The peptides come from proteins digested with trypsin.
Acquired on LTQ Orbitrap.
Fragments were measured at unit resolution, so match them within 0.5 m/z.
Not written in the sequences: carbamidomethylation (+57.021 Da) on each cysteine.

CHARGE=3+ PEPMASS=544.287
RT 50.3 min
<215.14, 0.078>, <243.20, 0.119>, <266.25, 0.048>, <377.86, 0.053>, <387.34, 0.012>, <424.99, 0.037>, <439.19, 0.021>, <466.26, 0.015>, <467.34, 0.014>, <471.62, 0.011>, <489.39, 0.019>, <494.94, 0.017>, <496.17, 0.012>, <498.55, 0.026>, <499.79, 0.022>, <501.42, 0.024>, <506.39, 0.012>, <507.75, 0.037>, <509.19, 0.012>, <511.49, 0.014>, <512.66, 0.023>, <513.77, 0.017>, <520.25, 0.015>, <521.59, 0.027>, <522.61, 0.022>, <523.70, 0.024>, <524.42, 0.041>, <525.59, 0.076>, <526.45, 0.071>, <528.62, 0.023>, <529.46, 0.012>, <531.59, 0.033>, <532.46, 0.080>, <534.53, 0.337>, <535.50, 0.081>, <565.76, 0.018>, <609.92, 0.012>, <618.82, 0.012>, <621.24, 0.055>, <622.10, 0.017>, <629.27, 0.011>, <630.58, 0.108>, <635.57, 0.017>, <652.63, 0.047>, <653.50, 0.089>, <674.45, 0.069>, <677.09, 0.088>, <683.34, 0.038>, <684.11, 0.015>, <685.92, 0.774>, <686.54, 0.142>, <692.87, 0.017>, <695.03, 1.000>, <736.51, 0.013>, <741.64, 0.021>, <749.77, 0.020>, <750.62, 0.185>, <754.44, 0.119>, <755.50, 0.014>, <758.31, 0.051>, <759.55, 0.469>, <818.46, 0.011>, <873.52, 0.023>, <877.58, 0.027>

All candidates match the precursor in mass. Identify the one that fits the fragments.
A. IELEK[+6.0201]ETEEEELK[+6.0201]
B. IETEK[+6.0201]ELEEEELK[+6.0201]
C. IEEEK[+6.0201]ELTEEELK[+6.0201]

The answer is C.

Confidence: almost certain, 99%
Ions assigned: 695.03: y11++, 685.92: y11-H2O++, 759.55: y12++, 750.62: y12-H2O++, 754.44: y6+, 243.20: b2+, 630.58: y10++, 653.50: y5+, 215.14: a2+, 266.25: y2+, 524.42: y4+, 683.34: b11++, 877.58: b7+, 501.42: b4+, 439.19: b7++, 755.50: y6+ isotope